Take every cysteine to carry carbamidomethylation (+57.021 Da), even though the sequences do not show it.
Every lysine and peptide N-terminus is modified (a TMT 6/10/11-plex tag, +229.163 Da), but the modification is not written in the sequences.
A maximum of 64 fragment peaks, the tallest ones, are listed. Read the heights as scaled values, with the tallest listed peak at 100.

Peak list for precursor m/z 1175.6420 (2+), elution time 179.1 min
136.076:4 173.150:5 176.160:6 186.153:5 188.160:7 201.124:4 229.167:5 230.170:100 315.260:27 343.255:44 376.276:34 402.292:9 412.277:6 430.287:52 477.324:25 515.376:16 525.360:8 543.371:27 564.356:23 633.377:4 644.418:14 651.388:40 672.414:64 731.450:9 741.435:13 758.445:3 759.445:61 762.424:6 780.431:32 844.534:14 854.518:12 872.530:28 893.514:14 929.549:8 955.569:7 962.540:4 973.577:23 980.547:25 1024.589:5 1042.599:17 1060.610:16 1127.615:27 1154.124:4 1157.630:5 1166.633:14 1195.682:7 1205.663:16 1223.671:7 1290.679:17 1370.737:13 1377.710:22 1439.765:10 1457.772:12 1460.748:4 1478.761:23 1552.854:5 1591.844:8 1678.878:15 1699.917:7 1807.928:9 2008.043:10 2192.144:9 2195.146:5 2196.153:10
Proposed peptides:
- LSLESLTSYFSIESSTK: 99%
Modifications: only the fixed ones | Precursor mass error: -1.1 ppm | Intensity explained: 92% | Neutral mass: 2349.269 Da | Residues whose order the peaks leave open: none
Peak assignments: whole tag 230.170; b4 672.414; b5 759.445; b2 430.287; b1 343.255; y4 651.388; y1 376.276; y5 780.431; b6 872.530; a1 315.260; b3 543.371; y8 1127.615; y2 477.324; y7 980.547; y11 1478.761; y3 564.356; b7 973.577; y10 1377.710; b8-H2O 1042.599; y9 1290.679; b9-H2O 1205.663; b8 1060.610; a3 515.376; y13 1678.878; a4 644.418; y6 893.514; prec-H2O^2+ 1166.633; a6 844.534; b10 1370.737; b5-H2O 741.435; b6-H2O 854.518; b11 1457.772; b11-H2O 1439.765; y16 2008.043; a5 731.450; a2 402.292; y14 1807.928; y12 1591.844; b3-H2O 525.360; b9 1223.671; a9 1195.682; b7-H2O 955.569; y5-H2O 762.424; b2-H2O 412.277; b12-H2O 1552.854; immonium Y 136.076; int. SL 201.124; y4-H2O 633.377; y11-H2O 1460.748; y7-H2O 962.540

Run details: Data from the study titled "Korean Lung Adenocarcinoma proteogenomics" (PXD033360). This one is from Homo sapiens. Sample conditions: material: lung tissue; clinical group: never-smoker lung adenocarcinoma without EGFR or ALK alteration; extract: tryptic peptides, high-pH reversed-phase fraction, global proteome; fraction: 22. Proteolysis: trypsin. Run on Q Exactive, fragmented with HCD.